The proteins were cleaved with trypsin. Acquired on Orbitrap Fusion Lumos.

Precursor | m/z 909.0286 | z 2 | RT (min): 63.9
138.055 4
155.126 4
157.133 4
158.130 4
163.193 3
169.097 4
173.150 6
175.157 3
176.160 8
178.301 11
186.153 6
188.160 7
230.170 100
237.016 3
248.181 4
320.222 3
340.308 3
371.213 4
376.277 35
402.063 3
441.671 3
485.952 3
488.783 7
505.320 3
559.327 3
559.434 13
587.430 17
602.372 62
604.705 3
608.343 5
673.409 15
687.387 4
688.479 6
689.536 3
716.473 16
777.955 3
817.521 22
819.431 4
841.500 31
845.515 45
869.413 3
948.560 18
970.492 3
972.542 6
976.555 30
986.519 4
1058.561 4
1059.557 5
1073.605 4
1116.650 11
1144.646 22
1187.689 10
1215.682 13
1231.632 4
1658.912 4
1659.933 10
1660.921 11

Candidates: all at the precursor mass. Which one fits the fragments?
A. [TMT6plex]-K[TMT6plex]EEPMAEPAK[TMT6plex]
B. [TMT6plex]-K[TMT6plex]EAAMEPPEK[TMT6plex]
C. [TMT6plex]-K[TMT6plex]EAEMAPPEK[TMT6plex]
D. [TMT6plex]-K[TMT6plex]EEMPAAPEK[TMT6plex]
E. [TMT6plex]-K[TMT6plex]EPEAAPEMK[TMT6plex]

[TMT6plex]-K[TMT6plex]EEMPAAPEK[TMT6plex], listed as D.

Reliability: 99%
Annotation:
230.170 whole tag
602.372 y3
845.515 b3
376.277 y1
841.500 y6
976.555 b4
817.521 a3
1144.646 b6
948.560 a4
587.430 b1
716.473 b2
673.409 y4
1215.682 b7
559.434 a1
1116.650 a6
1187.689 a7
972.542 y7
688.479 a2
608.343 b7 2+
1073.605 b5
169.097 int(PA)
505.320 y2